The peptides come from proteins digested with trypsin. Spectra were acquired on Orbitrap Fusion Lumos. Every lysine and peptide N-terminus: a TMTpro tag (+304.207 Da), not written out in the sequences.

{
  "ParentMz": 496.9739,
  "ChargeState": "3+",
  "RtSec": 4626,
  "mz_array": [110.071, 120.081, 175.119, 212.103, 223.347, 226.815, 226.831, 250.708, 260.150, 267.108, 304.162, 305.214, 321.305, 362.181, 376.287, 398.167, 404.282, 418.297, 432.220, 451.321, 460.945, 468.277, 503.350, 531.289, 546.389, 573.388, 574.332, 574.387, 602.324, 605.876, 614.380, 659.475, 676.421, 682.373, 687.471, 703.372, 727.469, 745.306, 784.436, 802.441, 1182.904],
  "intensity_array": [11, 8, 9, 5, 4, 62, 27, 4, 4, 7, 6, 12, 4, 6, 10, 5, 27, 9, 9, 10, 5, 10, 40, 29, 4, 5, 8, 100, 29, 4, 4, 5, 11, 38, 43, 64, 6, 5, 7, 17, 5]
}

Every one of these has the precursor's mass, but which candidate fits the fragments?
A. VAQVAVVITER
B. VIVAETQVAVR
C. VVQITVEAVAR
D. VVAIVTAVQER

D; VVAIVTAVQER.

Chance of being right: 0.99
Annotated peaks: 574.387 b3, 703.372 y6, 687.471 b4, 503.350 b2, 602.324 y5, 531.289 y4, 404.282 b1, 802.441 y7, 305.214 whole tag, 376.287 a1, 432.220 y3, 175.119 y1, 784.436 y7-H2O, 304.162 y2, 659.475 a4, 546.389 a3